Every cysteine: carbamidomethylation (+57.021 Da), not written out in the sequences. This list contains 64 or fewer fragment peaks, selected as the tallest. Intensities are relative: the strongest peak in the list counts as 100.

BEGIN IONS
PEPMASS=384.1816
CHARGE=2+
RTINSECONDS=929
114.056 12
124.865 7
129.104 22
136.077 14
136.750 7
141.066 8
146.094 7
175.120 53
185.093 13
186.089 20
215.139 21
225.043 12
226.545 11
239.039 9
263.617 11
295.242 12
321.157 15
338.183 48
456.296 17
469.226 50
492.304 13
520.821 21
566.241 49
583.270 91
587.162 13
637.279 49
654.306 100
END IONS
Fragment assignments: y1 +R (175.120), y2 +Y (338.183), y3 +M (469.226), y4 +N (583.270), y5 +A (654.306), b1 +(+42.01)-A (114.056), b2 +A (185.093), y2-17 (321.157), y4-17 (566.241), y5-17 (637.279), internal AN (186.089), Y immonium (136.077)
Best match: (+42.01)-AANMYR (very high, 99%)
PTMs: acetylation on the N-terminus | Precursor mass error: +7.1 ppm | Intensity explained: 73% | Bonds covered: 5 of 5

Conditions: The material is from Homo sapiens. The enzyme used for digestion was trypsin. Fragmentation by HCD.